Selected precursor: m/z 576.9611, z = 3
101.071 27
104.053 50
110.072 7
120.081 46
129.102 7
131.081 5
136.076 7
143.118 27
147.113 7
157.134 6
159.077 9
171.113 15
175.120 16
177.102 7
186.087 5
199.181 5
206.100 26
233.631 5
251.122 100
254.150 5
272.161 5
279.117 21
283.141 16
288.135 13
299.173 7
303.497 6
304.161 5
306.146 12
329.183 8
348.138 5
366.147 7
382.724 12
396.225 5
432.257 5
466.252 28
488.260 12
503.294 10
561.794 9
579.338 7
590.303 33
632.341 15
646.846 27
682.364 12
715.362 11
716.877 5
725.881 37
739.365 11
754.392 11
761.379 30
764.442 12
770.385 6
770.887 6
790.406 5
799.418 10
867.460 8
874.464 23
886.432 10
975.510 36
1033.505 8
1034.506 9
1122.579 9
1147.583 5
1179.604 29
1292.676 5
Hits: {"MFSALGFTLEEAKER": "near certain"}
Elemental formula: C77H121N19O24S; Monoisotopic mass: 1727.8553 Da; Precursor error: +3.6 ppm; Intensity explained: 70%; Cleavages seen: 14 of 14; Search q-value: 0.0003; Measured neutral mass: 1727.861 Da
Matched peaks:
m/z 251.122: a2
m/z 104.053: imm(M)
m/z 120.081: imm(F)
m/z 725.881: y13 2+
m/z 975.510: y8
m/z 590.303: y10 2+
m/z 761.379: y6
m/z 1179.604: y10
m/z 143.118: LG-CO internal
m/z 646.846: y11 2+
m/z 874.464: y7
m/z 279.117: b2
m/z 175.120: y1
m/z 632.341: y5
m/z 171.113: LG internal
m/z 288.135: FSA-H2O internal
m/z 682.364: y12 2+
m/z 306.146: FSA internal
m/z 488.260: y8 2+
m/z 799.418: y14 2+
m/z 503.294: y4
m/z 1122.579: y9
m/z 159.077: SA internal
m/z 561.794: y9 2+
m/z 329.183: EAK internal
m/z 366.147: b3
m/z 131.081: SA-CO internal
m/z 716.877: y13-H2O 2+
m/z 432.257: y3
m/z 254.150: SAL-H2O internal
m/z 790.406: y14-H2O 2+
m/z 348.138: b3-H2O
m/z 304.161: y2
m/z 272.161: SAL internal
m/z 1292.676: y11

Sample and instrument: Sample origin: Cohnella sp. The digesting enzyme was trypsin. The measurements used Q Exactive HF as the mass spectrometer and HCD for fragmentation.